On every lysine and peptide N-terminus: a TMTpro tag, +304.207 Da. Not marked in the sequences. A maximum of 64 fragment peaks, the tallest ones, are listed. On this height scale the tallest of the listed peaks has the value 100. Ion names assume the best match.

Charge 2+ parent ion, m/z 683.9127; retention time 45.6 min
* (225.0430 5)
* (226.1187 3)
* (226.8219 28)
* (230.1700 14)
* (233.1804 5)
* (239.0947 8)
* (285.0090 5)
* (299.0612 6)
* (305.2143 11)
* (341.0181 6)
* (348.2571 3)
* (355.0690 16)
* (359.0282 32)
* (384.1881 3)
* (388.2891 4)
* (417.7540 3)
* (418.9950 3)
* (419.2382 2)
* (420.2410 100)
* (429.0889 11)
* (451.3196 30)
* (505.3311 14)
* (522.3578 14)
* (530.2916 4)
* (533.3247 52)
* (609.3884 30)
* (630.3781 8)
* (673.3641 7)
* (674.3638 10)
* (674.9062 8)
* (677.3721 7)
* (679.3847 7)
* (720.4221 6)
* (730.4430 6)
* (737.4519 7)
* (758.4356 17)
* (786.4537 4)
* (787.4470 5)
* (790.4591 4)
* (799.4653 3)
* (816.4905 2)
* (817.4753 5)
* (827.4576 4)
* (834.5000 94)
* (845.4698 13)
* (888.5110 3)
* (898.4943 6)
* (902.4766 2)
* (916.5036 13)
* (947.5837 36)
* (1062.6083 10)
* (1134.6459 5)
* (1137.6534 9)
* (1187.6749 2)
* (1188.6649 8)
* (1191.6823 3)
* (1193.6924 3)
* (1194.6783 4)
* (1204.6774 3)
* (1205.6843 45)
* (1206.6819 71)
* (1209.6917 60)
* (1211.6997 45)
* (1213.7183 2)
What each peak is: 226.1187 -> int(PQ) | 305.2143 -> whole tag | 384.1881 -> int(PQSA) | 417.7540 -> y5(2+) | 420.2410 -> b1 | 451.3196 -> y1 | 505.3311 -> a2 | 522.3578 -> y2 | 533.3247 -> b2 | 609.3884 -> y3 | 630.3781 -> b3 | 674.9062 -> p-H2O(2+) | 720.4221 -> y4-NH3 | 730.4430 -> a4 | 737.4519 -> y4 | 758.4356 -> b4 | 816.4905 -> y5-H2O | 817.4753 -> y5-NH3 | 827.4576 -> b5-H2O | 834.5000 -> y5 | 845.4698 -> b5 | 888.5110 -> a6 | 898.4943 -> b6-H2O | 916.5036 -> b6 | 947.5837 -> y6
Sequence: DLPQSAK - 99%
Mods: only the fixed ones
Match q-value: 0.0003
Species: Bdellovibrio bacteriovorus
Order not shown by the fragments: none

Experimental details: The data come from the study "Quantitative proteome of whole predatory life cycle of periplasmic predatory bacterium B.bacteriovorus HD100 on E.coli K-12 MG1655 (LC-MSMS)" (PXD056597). Taxonomy: Bdellovibrio bacteriovorus HD100. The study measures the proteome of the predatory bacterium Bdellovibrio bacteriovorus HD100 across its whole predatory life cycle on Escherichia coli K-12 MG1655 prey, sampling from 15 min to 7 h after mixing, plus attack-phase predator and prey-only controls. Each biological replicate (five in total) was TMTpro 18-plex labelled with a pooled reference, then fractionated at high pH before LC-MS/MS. Experimental condition: strain: HD100 and K-12 MG1655; material: cell pellet; genotype: wild type; medium: Ca/HEPES buffer. Enzyme used for proteolysis: trypsin. Tandem mass spectra were obtained on Orbitrap Fusion Lumos.